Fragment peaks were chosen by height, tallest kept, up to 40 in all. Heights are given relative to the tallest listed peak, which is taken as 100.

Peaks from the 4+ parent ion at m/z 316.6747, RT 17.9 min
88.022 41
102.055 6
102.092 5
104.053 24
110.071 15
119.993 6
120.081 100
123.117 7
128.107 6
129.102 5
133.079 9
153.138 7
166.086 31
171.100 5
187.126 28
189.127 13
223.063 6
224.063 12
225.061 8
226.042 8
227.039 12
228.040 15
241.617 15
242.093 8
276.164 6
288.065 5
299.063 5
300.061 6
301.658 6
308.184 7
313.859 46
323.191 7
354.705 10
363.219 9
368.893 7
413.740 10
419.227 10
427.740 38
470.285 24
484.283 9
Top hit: KRFRHELMF (probable)
Modified residues: none
Molecular formula: C58H90N18O12S
Calculated mass: 1262.6706 Da
Precursor error: -0.7 ppm
Intensity explained: 43%
Bonds covered: 4 of 8
Protein match: Ubiquitin carboxyl-terminal hydrolase 33 (USP33, Q8TEY7)
Measured neutral mass: 1262.670 Da
Stretches of unproven order: K1-H5
Fragment matches: 102.055 = Imm-E, 104.053 = Imm-M, 110.071 = Imm-H, 120.081 = Imm-F, 166.086 = y1, 323.191 = b7(3+), 354.705 = b5-17(2+), 363.219 = b5(2+), 419.227 = b6-17(2+), 427.740 = b6(2+), 484.283 = b7(2+)

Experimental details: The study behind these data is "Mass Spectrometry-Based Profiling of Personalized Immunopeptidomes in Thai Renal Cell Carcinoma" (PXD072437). The sample material stems from Homo sapiens. Tissue pulverised and lysed; HLA class I complexes immunopurified with W6/32 antibody on Protein G; peptides eluted in 10% acetic acid; offline RP-HPLC into 11 pooled fractions; nano LC-MS/MS on Q Exactive, label-free. The sample: material: kidney tumour tissue; clinical group: renal cell carcinoma; extract: HLA class I immunopeptides (W6/32 immunoprecipitation); fraction: 5. The experiment did not involve protease digestion of the sample. MS instrument: Q Exactive HF.